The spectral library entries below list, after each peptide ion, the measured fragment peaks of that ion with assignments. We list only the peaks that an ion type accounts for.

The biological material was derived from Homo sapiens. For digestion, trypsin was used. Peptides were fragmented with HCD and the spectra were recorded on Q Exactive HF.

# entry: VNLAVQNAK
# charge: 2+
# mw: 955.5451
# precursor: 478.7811
Mass       INTENSITY  annotation
================================
72.081     434        imm(V)
84.045     148        imm(Q-NH3)
84.081     414        imm(K-NH3)
86.097     999        imm(L/I)
101.071    92         imm(Q)
129.102    573        y1-H2O
130.086    198        y1-NH3
147.112    514        y1
214.118    130        b2
218.150    45         y2
332.195    94         y3
559.319    73         y5
613.330    57         y6-NH3
630.353    116        y6
743.446    77         y7
//
Conf.: very high, 99%

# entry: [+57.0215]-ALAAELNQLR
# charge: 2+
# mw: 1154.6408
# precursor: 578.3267
Mass       INTENSITY  annotation
================================
84.044     14         imm(E-H2O)
86.097     251        imm(L/I)
101.071    364        a1
115.086    14         int AA-CO
143.081    15         int AA
157.133    69         int LA-CO
175.118    75         y1
185.128    57         int LA
214.154    999        a2
242.149    288        b2
272.123    15         int AAE
288.202    23         y2
313.186    121        b3
384.224    20         b4
416.259    21         y3
530.304    69         y4
643.388    113        y5
755.408    13         y6-NH3
772.430    152        y6
843.466    270        y7
897.476    22         y8-NH3
914.502    722        y8
1027.585   57         y9
//
Conf.: high, 85%